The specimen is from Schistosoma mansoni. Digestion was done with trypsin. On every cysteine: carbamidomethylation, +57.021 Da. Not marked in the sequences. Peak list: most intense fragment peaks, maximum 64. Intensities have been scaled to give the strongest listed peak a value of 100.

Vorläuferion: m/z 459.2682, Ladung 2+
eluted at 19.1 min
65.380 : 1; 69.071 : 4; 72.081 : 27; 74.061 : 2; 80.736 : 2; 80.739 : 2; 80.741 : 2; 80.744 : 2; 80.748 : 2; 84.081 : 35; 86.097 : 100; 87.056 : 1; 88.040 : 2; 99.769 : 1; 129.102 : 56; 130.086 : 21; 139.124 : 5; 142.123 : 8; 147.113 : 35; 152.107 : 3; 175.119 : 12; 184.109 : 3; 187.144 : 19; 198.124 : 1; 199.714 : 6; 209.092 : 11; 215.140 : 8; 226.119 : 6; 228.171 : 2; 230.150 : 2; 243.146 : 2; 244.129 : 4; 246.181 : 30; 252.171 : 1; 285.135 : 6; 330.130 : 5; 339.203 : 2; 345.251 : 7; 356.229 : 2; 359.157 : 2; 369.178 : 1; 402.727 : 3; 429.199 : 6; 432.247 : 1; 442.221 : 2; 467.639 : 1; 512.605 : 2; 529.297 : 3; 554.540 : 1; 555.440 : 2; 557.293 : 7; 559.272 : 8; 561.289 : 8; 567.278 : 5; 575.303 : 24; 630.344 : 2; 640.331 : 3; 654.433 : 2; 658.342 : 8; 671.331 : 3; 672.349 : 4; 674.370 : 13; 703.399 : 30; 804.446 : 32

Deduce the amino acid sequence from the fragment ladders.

With a charge of 2+, the precursor at m/z 459.2682 amounts to 916.522 Da as a neutral molecule.

Series: y; read from: C-terminus; start: water plus a proton (19.018):
y1 147.113: +128.095 = K
y2 246.181: +99.068 = V
y3 345.251: +99.070 = V
y5 575.303: +230.052 = possibly D + D
y6 703.399: +128.096 = K
y7 804.446: +101.047 = T
Subtracting the last y ion from MH+: 113.08 = L/I

Reading, N- to C-terminus: LTK{230.052}VVK (unresolved stretches are given as masses). Leu and Ile weigh the same, so both are written L.

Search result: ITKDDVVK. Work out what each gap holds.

230.052 = DD (calculated 230.054)
The whole peptide comes to 916.523 Da, against 916.522 measured.

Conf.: confident
Peaks accounted for: immonium V 72.081 | immonium T 74.061 | immonium K-NH3 84.081 | immonium L/I 86.097 | immonium D 88.040 | y1-H2O 129.102 | y1-NH3 130.086 | y1 147.113 | a2 187.144 | b2 215.140 | y2-H2O 228.171 | int. TK 230.150 | int. KD 244.129 | y2 246.181 | int. DDV 330.130 | y3 345.251 | int. KDD 359.157 | y7^2 402.727 | int. DDVV 429.199 | y5-H2O 557.293 | y5 575.303 | y6 703.399 | y7 804.446